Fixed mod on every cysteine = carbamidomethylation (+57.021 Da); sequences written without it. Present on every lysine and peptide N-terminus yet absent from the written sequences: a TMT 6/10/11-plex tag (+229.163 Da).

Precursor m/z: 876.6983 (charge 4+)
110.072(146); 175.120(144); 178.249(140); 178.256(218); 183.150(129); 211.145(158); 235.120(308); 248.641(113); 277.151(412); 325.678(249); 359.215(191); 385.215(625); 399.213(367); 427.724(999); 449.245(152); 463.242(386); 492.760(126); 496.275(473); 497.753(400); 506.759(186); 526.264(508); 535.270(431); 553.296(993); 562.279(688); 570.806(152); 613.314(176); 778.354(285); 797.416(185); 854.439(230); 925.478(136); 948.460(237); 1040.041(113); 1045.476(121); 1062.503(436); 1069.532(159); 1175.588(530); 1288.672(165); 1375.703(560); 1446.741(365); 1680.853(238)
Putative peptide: EHGPFGASGVGEAPLTSPHASIINGITDACGVR (confident)
Formula: C148[13C]4H240N43[15N]O49S
Monoisotopic mass: 3502.7466 Da
Matched intensity: 89%
Organism: Desulfitobacterium hafniense
Peak annotations:
y(1): 175.120
y(5): 562.279
y(7): 778.354
y(9): 948.460
y(10): 1062.503
y(11): 1175.588
y(12): 1288.672
y(13): 1375.703
y(14): 1446.741
y(16): 1680.853
y(20) 2+: 1040.041
b(1): 359.215
b(2): 496.275
b(2) 2+: 248.641
b(3): 553.296
b(3) 2+: 277.151
b(4) 2+: 325.678
b(5): 797.416
b(5) 2+: 399.213
b(6): 854.439
b(6) 2+: 427.724
b(7): 925.478
b(7) 2+: 463.242
b(8) 2+: 506.759
b(9): 1069.532
b(9) 2+: 535.270
b(11) 2+: 613.314
y(10)-NH3: 1045.476
b(8)-H2O 2+: 497.753
b(9)-H2O 2+: 526.264
int PL-CO: 183.150
int PL: 211.145
int PH: 235.120
H immonium: 110.072

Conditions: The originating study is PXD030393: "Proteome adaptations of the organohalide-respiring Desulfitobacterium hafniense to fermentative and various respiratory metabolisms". Origin (species): Desulfitobacterium hafniense DCB-2. Sample details: strain: DCB-2; material: cells; extract: OFF-Gel peptide fraction; fraction: 03. The digest was prepared with trypsin. Instrument = Orbitrap Fusion Lumos; fragmentation = HCD.